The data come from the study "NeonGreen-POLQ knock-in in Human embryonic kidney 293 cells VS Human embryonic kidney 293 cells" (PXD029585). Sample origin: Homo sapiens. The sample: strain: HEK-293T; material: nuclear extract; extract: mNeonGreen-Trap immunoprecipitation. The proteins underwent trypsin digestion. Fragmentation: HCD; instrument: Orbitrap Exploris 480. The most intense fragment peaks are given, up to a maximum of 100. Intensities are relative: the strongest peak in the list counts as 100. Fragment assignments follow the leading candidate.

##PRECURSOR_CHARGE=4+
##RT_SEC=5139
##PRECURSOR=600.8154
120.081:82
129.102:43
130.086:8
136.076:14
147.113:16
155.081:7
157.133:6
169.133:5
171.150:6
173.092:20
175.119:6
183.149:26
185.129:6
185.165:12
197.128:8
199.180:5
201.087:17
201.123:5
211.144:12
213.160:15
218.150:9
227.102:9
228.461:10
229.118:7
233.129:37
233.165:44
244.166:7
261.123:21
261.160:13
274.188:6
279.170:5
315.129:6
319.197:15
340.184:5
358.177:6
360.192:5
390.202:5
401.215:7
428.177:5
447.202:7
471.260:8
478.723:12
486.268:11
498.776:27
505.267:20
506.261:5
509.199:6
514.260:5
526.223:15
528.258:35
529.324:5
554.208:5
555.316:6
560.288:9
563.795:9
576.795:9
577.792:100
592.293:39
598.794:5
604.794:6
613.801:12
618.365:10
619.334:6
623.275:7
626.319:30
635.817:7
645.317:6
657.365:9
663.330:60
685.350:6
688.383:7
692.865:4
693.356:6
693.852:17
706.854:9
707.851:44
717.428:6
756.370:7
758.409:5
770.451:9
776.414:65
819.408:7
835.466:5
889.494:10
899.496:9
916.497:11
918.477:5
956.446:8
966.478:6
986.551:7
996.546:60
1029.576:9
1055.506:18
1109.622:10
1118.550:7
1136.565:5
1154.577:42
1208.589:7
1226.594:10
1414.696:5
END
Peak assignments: nothing assigned
Leading candidate: no reliable match
Measured neutral mass: 2399.232 Da